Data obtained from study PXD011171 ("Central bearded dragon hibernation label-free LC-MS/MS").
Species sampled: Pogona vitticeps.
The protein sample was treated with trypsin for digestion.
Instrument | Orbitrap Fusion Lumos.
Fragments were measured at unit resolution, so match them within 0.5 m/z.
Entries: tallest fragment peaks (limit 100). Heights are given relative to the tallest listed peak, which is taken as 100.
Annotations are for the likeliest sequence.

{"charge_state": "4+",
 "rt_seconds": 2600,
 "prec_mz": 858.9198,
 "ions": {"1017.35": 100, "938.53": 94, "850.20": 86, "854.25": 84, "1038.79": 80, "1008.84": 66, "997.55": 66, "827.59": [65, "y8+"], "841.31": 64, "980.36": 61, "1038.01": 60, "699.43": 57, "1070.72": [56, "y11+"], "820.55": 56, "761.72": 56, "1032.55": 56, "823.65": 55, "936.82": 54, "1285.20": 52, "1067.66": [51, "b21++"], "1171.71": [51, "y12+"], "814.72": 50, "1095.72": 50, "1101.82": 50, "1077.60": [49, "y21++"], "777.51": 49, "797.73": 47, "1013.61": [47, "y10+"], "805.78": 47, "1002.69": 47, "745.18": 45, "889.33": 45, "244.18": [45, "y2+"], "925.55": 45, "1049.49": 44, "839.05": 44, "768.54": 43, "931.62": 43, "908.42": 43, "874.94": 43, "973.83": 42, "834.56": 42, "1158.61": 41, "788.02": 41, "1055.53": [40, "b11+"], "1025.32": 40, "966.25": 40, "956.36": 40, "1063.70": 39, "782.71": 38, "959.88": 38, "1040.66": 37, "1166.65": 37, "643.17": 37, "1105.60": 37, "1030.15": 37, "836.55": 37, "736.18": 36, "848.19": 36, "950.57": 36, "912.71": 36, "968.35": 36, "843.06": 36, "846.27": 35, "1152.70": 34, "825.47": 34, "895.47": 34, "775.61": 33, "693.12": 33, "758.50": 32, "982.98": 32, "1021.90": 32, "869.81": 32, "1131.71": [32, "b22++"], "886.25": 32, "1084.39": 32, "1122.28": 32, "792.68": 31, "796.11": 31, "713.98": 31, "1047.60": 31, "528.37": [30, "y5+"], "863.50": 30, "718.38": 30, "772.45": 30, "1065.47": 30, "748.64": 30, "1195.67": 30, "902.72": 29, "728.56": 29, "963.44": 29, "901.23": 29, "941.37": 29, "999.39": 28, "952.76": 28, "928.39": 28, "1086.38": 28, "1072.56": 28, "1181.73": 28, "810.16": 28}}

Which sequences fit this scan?
SSM[+15.9949]SSQSVTSGHSPAKNDLESKTGSVIADGNIPK
Match probability: 99%

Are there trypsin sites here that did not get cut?
After K16 and K22; 2 in total.

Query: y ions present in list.
y2, y5, y8, y10, y11, y12 and y21.

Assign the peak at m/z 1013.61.
The m/z 1013.61 peak is y10+, meaning the last 10 residues (SVIADGNIPK), charge 1+.